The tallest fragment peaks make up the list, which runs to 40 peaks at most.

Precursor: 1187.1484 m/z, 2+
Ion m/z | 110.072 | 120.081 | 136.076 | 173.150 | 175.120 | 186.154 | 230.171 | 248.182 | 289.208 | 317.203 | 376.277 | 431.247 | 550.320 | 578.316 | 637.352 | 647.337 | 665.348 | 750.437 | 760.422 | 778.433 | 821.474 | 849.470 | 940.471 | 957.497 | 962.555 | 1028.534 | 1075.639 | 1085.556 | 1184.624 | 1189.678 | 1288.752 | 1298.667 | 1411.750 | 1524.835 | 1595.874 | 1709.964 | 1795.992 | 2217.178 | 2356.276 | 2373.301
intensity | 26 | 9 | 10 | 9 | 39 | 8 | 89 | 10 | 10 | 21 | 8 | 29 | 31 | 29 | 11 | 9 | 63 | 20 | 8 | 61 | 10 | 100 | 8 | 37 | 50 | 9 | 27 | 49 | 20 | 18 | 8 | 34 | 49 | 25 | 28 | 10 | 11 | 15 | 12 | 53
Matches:
* [TMT6plex]-SNFSLAILNVGAPAAGMNAAVR	confident
Formula: C101[13C]4H174N29[15N]O30S
Precursor mass error: -0.6 ppm
Explained intensity: 90%
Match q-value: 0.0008
Protein's organism: Homo sapiens
Neutral mass: 2372.282 Da
Labelled peaks: 175.120 y_1 +R; 957.497 y_10; 1028.534 y_11 +A; 1085.556 y_12 +G; 1184.624 y_13 +V; 1298.667 y_14 +N; 1411.750 y_15 +L; 1524.835 y_16 +I; 1595.874 y_17 +A; 1795.992 y_19 +SL; 317.203 b_1 +[TMT6plex]-S; 431.247 b_2 +N; 578.316 b_3 +F; 665.348 b_4 +S; 778.433 b_5 +L; 849.470 b_6 +A; 962.555 b_7 +I; 1075.639 b_8 +L; 1189.678 b_9 +N; 1288.752 b_10 +V; 940.471 y_10-17; 647.337 b_4-18; 760.422 b_5-18; 289.208 a_1; 550.320 a_3; 637.352 a_4; 750.437 a_5; 821.474 a_6; 2373.301 precursor; 120.081 imm F; 230.171 tag ion

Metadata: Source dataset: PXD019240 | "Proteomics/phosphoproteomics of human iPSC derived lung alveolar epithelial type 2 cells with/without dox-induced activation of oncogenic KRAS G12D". The sample analysed here came from Homo sapiens. Sample conditions: strain: iPSC line with NKX2-1 GFP and SFTPC tdTomato reporters; material: iPSC-derived alveolar epithelial type 2 cells; genotype: doxycycline-inducible KRAS G12D in AAVS1; extract: whole proteome; tmt mix: doxycycline vs vehicle. The protease used was trypsin. Instrument used: Q Exactive HF-X. Processing: isotope clusters collapsed and converted to charge 1; other peaks left as measured.